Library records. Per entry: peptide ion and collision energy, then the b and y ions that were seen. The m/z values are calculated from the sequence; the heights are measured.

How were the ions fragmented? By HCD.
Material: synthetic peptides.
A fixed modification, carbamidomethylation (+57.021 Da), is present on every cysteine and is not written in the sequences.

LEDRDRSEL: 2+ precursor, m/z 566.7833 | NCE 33
510.241 <100> = y8^2+
445.720 <45> = y7^2+
388.206 <19> = y6^2+
501.236 <10> = b8^2+
504.278 <10> = y4
243.134 <9> = b2
629.289 <8> = b5
393.199 <6> = b6^2+
619.305 <4> = y5
132.102 <4> = y1

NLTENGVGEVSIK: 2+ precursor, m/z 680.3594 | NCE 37
632.361 <100> = y6
228.134 <86> = b2
347.229 <78> = y3
446.297 <62> = y4
788.451 <45> = y8
902.494 <44> = y9
147.113 <43> = y1
1132.584 <42> = y11
260.197 <25> = y2
1031.537 <24> = y10
329.182 <19> = b3
731.430 <17> = y7
575.340 <14> = y5
629.289 <3> = b6
572.267 <1> = b5
728.357 <1> = b7

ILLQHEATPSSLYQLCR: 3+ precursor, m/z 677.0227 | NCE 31
739.356 <100> = y5
576.292 <56> = y4
906.504 <44> = b8
448.234 <30> = y3
939.472 <29> = y7
1026.504 <23> = y8
1123.556 <22> = y9
562.282 <20> = y9^2+
852.440 <19> = y6
805.457 <17> = b7
335.150 <15> = y2
227.175 <14> = b2
734.420 <13> = b6
175.119 <11> = y1
605.377 <7> = b5
370.181 <5> = y5^2+
1177.621 <5> = b11
1290.705 <4> = b12
901.946 <2> = y15^2+
1295.641 <2> = y11
589.314 <2> = b11^2+
403.232 <2> = b7^2+
545.798 <2> = b10^2+
1224.604 <2> = y10
781.375 <2> = y13^2+
453.756 <2> = b8^2+
1090.589 <1> = b10
340.259 <1> = b3
288.650 <1> = y4^2+

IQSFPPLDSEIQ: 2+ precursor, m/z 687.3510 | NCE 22
898.452 <100> = y8
898.467 <100> = b8
147.076 <55> = y1
1227.626 <29> = b11
1114.542 <28> = b10
476.250 <26> = b4
260.160 <25> = y2
801.399 <18> = y7
783.440 <17> = b7
242.150 <13> = b2
591.262 <11> = y5
329.182 <9> = b3
1132.552 <5> = y10
985.499 <5> = b9
573.303 <4> = b5
1045.520 <3> = y9
704.346 <2> = y6
389.203 <1> = y3

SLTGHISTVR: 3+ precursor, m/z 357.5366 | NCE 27
462.267 <100> = y4
435.743 <98> = y8^2+
575.351 <89> = y5
356.709 <86> = y6^2+
385.219 <35> = y7^2+
175.119 <17> = y1
201.123 <15> = b2
375.235 <13> = y3
712.410 <8> = y6
769.432 <7> = y7
492.285 <7> = y9^2+
274.187 <4> = y2
496.251 <3> = b5
696.367 <1> = b7
305.171 <1> = b6^2+

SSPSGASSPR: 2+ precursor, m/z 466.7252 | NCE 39
661.326 <100> = y7
175.119 <70> = y1
574.294 <57> = y6
758.379 <24> = y8
446.236 <16> = y4
272.172 <9> = y2
517.273 <9> = y5
175.071 <4> = b2
379.693 <4> = y8^2+
359.204 <3> = y3

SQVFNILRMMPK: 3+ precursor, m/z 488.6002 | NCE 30
624.851 <100> = y10^2+
575.317 <79> = y9^2+
216.098 <69> = b2
244.166 <60> = y2
1002.559 <23> = y8
775.432 <22> = y6
501.783 <20> = y8^2+
888.516 <10> = y7
662.348 <8> = y5
147.113 <8> = y1
375.206 <7> = y3
315.166 <6> = b3
444.762 <5> = y7^2+
1149.627 <4> = y9
188.107 <4> = y3^2+
688.881 <4> = y11^2+
506.247 <3> = y4
388.219 <1> = y6^2+
479.777 <1> = b8^2+
1089.587 <1> = b9